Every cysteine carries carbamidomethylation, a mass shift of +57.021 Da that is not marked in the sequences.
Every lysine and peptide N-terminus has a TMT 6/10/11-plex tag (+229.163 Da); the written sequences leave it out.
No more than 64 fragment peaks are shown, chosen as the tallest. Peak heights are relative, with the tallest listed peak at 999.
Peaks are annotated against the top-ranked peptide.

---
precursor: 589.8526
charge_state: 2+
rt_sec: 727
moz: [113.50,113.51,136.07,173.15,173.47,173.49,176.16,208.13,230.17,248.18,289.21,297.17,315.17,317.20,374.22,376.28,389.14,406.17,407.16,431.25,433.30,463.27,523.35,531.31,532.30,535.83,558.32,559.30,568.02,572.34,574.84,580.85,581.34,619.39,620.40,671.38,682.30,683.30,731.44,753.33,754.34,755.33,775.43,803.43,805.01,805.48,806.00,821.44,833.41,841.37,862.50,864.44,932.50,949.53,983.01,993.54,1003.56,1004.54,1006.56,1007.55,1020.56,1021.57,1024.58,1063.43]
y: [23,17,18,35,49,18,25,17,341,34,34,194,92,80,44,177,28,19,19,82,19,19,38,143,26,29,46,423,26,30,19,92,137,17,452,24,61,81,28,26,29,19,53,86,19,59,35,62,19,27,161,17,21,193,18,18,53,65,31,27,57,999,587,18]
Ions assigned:
230.17  intact tag
289.21  a1
317.20  b1
374.22  b2
376.28  y1
431.25  b3
523.35  y2
531.31  a4
559.30  b4
580.85  prec-H2O++
581.34  prec-NH3++
620.40  y3
731.44  y4-NH3
775.43  a6
803.43  b6
805.48  y5
862.50  y6
Suggested sequence: SGGQPFK
Certainty: secure
Modifications: only the fixed ones
Elemental formula: C48[13C]8H89N11[15N]2O14
Error: +3.9 ppm
Explained intensity: 42%
Bond coverage: 6 of 6
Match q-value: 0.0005
Neutral mass: 1177.691 Da
Residues whose order the peaks leave open: none

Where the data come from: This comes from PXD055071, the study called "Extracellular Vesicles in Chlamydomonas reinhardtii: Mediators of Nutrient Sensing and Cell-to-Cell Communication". Origin (species): Chlamydomonas reinhardtii. Proteins were digested with trypsin. MS2 spectra: HCD, acquired on Orbitrap Fusion.